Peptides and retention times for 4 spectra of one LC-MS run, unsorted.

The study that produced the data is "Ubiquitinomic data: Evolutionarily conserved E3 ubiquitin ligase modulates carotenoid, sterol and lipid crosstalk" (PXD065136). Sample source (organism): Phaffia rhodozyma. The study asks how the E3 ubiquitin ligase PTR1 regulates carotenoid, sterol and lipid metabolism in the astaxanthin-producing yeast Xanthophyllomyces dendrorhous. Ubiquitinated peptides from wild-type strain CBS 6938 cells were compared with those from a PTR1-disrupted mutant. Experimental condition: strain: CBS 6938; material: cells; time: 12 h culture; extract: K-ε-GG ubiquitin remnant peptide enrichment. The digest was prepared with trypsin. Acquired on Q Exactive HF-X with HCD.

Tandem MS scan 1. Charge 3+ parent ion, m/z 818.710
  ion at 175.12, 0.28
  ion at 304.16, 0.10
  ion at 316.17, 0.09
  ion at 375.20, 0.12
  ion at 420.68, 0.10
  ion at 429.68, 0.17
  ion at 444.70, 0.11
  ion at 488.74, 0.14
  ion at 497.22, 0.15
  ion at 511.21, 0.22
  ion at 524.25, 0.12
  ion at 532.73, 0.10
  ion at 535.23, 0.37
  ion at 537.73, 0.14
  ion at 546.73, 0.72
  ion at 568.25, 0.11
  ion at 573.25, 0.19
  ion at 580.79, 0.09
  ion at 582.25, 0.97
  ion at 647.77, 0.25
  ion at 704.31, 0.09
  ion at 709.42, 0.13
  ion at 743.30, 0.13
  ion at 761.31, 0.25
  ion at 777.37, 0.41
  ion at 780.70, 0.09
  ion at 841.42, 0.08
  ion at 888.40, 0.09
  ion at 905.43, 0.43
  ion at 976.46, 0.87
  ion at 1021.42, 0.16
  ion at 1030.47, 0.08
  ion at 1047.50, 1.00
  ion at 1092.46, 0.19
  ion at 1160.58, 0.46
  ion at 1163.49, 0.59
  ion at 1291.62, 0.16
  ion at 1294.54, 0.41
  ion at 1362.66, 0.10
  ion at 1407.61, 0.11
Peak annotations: y1 +R at 175.12, y2 +E at 304.16, y3 +A at 375.20, y4 +C[Carbamidomethyl] at 535.23, y5 +K[GG] at 777.37, y6 +Q at 905.43, y7 +A at 976.46, y7++ at 488.74, y8 +A at 1047.50, y8++ at 524.25, y9 +L at 1160.58, y9++ at 580.79, y10 +M at 1291.62, y11 +A at 1362.66, b7 at 761.31, b8++ +P at 429.68, b9 +Y at 1021.42, b9++ at 511.21, b10 +A at 1092.46, b10++ at 546.73, b11 +A at 1163.49, b11++ at 582.25, b12 +M at 1294.54, b12++ at 647.77, b13 +L at 1407.61, b13++ at 704.31, y6-NH3 at 888.40, y6-NH3++ at 444.70, y8-NH3 at 1030.47, b7-H2O at 743.30, b8-H2O++ at 420.68, b10-H2O++ at 537.73, b11-H2O++ at 573.25, internal AML at 316.17
Assignment: ADRDESSPYAAMLAAQK[GG]C[Carbamidomethyl]AER
Match confidence: 0.99
RT: 67.2 min

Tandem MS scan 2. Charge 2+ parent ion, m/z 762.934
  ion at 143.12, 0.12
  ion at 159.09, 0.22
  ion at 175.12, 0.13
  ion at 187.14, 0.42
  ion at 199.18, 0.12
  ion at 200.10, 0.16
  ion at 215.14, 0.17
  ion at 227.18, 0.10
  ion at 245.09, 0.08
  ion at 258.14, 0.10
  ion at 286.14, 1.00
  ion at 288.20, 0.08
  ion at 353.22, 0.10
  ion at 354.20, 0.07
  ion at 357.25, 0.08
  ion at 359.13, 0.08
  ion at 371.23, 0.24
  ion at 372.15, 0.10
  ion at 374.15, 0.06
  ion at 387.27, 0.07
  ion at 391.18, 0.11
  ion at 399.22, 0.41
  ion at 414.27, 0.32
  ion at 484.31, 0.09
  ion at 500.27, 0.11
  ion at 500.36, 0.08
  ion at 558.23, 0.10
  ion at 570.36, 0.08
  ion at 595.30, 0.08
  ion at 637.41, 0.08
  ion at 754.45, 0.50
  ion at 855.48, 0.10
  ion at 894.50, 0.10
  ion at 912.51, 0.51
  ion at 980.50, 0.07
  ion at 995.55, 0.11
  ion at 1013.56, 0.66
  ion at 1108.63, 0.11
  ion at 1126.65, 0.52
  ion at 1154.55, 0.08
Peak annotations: y3 +PIK at 357.25, y4 +G at 414.27, y6 +GV at 570.36, y8 +PS at 754.45, y10 +GT at 912.51, y11 +T at 1013.56, y12 +L at 1126.65, b3 +GDL at 286.14, b4 +I at 399.22, y10-H2O at 894.50, y11-H2O at 995.55, y12-H2O at 1108.63, a3 at 258.14, a4 at 371.23, internal LT-CO at 187.14, internal LI-CO at 199.18, internal LT at 215.14, internal LI at 227.18
Assignment: GDLILTGTPSGVGPIK
Match confidence: 0.99
RT: 80.8 min

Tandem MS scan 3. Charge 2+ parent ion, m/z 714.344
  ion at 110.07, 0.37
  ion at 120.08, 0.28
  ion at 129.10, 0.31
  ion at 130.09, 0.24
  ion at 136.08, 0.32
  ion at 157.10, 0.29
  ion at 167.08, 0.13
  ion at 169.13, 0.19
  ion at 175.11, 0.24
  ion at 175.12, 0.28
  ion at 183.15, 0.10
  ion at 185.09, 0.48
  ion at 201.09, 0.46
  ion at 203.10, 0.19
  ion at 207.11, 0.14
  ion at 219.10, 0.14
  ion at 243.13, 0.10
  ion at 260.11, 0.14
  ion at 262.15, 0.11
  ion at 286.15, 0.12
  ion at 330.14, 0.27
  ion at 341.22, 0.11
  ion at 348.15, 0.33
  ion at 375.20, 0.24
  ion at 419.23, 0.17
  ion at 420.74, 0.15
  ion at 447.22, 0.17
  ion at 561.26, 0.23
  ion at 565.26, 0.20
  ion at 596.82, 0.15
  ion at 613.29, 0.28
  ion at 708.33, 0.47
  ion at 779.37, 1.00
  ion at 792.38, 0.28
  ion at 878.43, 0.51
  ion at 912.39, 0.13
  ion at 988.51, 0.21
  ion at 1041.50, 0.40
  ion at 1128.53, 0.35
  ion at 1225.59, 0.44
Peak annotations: y1 +R at 175.12, y3 +AE at 375.20, y5 +AD at 561.26, y6 +F at 708.33, y7 +A at 779.37, y8 +V at 878.43, y9 +Y at 1041.50, y10 +S at 1128.53, y11 +P at 1225.59, y11++ at 613.29, b2 +TT at 203.10, y2-H2O at 286.15, b2-H2O at 185.09, a2 at 175.11, internal AE at 201.09, internal PSY-H2O at 330.14, internal PSY at 348.15, internal PSYV at 447.22, imm F at 120.08, imm Y at 136.08
Assignment: TTPSYVAFADAER
Match confidence: 0.99
RT: 68.6 min

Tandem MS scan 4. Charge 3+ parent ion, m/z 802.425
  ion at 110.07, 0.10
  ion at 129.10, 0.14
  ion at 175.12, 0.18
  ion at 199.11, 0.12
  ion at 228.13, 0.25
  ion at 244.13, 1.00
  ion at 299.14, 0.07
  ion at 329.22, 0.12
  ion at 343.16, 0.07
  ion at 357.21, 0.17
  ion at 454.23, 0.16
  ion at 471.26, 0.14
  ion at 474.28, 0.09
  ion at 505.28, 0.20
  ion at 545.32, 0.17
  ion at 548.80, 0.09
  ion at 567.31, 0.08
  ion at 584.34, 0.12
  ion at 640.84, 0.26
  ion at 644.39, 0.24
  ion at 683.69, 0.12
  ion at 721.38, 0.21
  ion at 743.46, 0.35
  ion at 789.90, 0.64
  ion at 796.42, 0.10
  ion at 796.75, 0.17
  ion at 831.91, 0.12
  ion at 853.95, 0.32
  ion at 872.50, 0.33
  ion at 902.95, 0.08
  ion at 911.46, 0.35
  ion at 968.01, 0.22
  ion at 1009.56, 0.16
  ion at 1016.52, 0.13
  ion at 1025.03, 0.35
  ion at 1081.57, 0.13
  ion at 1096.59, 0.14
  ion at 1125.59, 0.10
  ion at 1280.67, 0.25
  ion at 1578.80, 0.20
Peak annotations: y1 +R at 175.12, y3 +WL at 474.28, y4 +A at 545.32, y5 +V at 644.39, y6 +V at 743.46, y7 +E at 872.50, y8 +H at 1009.56, y8++ at 505.28, y9 +S at 1096.59, y9++ at 548.80, y11 +PS at 1280.67, y11++ at 640.84, y14 +PSN at 1578.80, y14++ at 789.90, y15++ +K at 853.95, y16++ +D at 911.46, y17++ +L at 968.01, y18++ +N at 1025.03, y19++ +I at 1081.57, y19+++ at 721.38, b3 +SGV at 244.13, b4 +I at 357.21, b5 +N at 471.26, b6 +L at 584.34, b11 at 1125.59, b16++ at 831.91, y16-NH3++ at 902.95, y18-NH3++ at 1016.52, b5-NH3 at 454.23, b6-NH3 at 567.31, a4 at 329.22, p-H2O+++ at 796.42, p-NH3+++ at 796.75, internal IN at 228.13, internal PSN at 299.14, internal NLD at 343.16, imm H at 110.07
Assignment: SGVINLDKPSNPSSHEVVAWLR
Match confidence: 0.99
RT: 81.8 min